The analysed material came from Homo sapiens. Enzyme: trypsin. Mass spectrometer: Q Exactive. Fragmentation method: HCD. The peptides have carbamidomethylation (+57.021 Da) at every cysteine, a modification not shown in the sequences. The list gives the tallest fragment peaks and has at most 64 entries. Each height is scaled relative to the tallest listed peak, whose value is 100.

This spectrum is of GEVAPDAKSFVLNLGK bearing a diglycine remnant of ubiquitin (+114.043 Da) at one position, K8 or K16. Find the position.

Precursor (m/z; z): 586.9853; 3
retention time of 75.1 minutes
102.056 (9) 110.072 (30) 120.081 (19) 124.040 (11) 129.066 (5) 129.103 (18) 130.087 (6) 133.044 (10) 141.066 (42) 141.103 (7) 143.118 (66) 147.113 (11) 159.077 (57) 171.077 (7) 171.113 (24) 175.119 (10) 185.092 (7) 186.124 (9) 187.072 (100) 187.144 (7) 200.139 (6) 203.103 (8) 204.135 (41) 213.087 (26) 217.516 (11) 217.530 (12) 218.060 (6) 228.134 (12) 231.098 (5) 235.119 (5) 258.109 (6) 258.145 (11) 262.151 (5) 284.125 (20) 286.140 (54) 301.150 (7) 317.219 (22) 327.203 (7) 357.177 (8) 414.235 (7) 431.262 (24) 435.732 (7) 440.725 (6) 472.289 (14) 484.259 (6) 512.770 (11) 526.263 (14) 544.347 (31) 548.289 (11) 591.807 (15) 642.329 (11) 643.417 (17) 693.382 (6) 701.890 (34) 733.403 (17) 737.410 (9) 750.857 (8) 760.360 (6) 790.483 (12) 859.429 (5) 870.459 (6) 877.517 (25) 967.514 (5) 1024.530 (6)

Modified at K8: GEVAPDAK(gg)SFVLNLGK. y2+ at 204.135, y5+ at 544.347 and y8+ at 877.517 can be explained by K8 but not by K16.

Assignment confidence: very high, 99%
Interpreted peaks: 147.113 = y1+ +K | 204.135 = y2+ +G | 317.219 = y3+ +L | 431.262 = y4+ +N | 544.347 = y5+ +L | 643.417 = y6+ +V | 790.483 = y7+ +F | 877.517 = y8+ +S | 701.890 = y12++ | 737.410 = y13++ +A | 187.072 = b2+ +GE | 286.140 = b3+ +V | 357.177 = b4+ +A | 129.103 = y1-H2O+ | 130.087 = y1-NH3+ | 186.124 = y2-H2O+ | 414.235 = y4-NH3+ | 693.382 = y12-NH3++ | 159.077 = a2+ | 258.145 = a3+ | 185.092 = internal PD-CO | 200.139 = internal LN-CO | 213.087 = internal PD | 228.134 = internal LN | 284.125 = internal APD | 327.203 = internal VLN | 526.263 = internal PDAK(gg) | 760.360 = internal PDAK(gg)SF | 102.056 = Imm-E | 120.081 = Imm-F
Likely co-fragmented peptide: GLTEGLHGFHVHEFGDNTAGCTSAGPHFNPLSR [z=6] - 171.113 = b2+ | 175.119 = y1+ | 262.151 = y2+ | 472.289 = y4+ | 733.403 = y6+ | 870.459 = y7+ | 967.514 = y8+ | 1024.530 = y9+